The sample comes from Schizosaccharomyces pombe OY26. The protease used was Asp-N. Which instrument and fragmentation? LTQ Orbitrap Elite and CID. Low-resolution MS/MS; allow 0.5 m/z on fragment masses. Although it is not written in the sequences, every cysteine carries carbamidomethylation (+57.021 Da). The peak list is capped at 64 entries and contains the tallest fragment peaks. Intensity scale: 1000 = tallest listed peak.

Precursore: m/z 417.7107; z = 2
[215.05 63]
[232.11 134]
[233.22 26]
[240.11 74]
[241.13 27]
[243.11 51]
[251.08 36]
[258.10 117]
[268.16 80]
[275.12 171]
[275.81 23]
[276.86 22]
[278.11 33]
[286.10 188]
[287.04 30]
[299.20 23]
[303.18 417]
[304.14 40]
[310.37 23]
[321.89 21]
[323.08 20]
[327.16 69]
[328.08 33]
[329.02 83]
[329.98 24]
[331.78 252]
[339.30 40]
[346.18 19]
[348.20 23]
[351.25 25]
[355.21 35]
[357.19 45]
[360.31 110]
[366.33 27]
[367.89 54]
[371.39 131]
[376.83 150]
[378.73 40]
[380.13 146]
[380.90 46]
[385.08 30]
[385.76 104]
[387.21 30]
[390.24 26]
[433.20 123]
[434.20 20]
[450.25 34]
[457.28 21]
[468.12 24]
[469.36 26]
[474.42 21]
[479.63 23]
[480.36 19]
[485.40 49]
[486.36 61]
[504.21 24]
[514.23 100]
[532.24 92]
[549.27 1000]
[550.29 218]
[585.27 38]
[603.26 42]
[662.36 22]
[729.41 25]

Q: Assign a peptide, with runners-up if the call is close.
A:
- DGIM(+15.99)VARG	99%

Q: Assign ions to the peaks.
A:
232.11	y2
258.10	a3
268.16	b3-H2O
275.12	y5^2
286.10	b3
303.18	y3
331.78	y6^2
360.31	y7^2
433.20	b4
434.20	b4 isotope
514.23	b5-H2O
532.24	b5
549.27	y5
550.29	y5 isotope
585.27	b6-H2O
603.26	b6
662.36	y6

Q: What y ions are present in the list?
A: y2, y3, y5, y6 and y7.

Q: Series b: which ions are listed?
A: b3, b4, b5 and b6.